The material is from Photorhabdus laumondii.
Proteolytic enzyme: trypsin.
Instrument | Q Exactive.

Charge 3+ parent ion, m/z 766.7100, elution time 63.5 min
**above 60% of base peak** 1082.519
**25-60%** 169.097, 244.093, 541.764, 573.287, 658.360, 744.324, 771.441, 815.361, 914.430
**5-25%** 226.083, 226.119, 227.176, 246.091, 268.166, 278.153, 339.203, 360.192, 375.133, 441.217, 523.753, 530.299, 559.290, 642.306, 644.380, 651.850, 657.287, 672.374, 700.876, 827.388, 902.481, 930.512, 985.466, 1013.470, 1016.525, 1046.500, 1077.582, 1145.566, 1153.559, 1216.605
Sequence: VPYVAQIMNEAPAVASTDYMK
How sure: 99%
Molecular formula: C102H160N24O32S2; Share of listed intensity explained: 81%
Peak assignments: 169.10: AP internal; 226.08: NE-H2O internal; 244.09: NE internal; 246.09: MN internal; 268.17: PAV internal; 278.15: y2+; 339.20: APAV internal; 360.19: b3+; 375.13: MNE internal; 441.22: y3+; 530.30: b5+; 541.76: y10++; 559.29: PYVAQ internal; 657.29: y5+; 658.36: b6+; 672.37: PYVAQI internal; 744.32: y6+; 771.44: b7+; 815.36: y7+; 902.48: b8+; 914.43: y8+; 985.47: y9+; 1016.53: b9+; 1082.52: y10+; 1145.57: b10+; 1153.56: y11+; 1216.61: b11+